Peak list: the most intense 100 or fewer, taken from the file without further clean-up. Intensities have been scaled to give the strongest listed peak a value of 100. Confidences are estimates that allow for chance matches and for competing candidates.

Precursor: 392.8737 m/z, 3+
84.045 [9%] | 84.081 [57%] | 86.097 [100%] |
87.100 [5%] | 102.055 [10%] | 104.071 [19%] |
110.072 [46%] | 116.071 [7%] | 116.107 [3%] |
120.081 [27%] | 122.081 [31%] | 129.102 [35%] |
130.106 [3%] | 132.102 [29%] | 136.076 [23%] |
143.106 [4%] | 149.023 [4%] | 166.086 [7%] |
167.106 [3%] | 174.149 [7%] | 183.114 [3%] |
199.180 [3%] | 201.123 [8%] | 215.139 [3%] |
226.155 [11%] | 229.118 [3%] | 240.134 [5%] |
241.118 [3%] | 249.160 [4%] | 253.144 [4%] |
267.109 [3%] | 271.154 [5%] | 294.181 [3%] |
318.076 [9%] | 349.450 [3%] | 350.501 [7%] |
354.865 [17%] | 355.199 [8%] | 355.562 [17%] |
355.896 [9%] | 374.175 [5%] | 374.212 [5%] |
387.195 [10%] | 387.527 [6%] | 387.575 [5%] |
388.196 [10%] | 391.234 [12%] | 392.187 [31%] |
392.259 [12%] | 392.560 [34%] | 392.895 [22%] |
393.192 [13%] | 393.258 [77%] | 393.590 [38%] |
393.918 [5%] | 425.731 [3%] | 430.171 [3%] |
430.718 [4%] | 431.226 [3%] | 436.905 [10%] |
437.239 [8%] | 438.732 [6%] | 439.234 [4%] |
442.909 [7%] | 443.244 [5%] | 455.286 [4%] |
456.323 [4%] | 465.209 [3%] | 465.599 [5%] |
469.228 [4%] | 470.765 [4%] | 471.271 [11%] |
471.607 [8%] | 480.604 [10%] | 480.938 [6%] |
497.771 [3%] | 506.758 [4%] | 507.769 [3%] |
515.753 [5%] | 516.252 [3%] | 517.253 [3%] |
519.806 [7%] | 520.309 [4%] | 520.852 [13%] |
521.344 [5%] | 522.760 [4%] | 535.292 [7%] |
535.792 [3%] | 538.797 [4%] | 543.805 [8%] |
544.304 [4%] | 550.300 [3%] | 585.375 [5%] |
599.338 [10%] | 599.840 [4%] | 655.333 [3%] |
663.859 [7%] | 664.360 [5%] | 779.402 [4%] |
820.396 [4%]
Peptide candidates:
1. KEVEYHPKF (99%)
PTMs: none | Elemental formula: C56H81N13O15 | Precursor error: +1.5 ppm | Explained intensity: 22% | Measured neutral mass: 1175.599 Da | Order not shown by the fragments: K1-V3, E4-H6
Labelled peaks: {"84.045": "immonium E-H2O", "84.081": "immonium K-NH3", "102.055": "immonium E", "110.072": "immonium H", "120.081": "immonium F", "136.076": "immonium Y", "166.086": "y1", "240.134": "b2-H2O", "241.118": "b2-NH3", "294.181": "y2", "387.195": "parent-NH3 3+", "387.527": "parent-NH3 3+ 13C", "391.234": "y3", "469.228": "b4-NH3", "515.753": "y8-H2O 2+", "516.252": "y8-H2O 2+ 13C", "820.396": "y6"}

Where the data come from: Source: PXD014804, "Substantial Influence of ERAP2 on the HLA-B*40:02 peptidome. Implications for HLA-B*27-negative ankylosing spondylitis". The sample is from Homo sapiens. No digest: the peptides were measured without adding a protease. Setup: Q Exactive, HCD.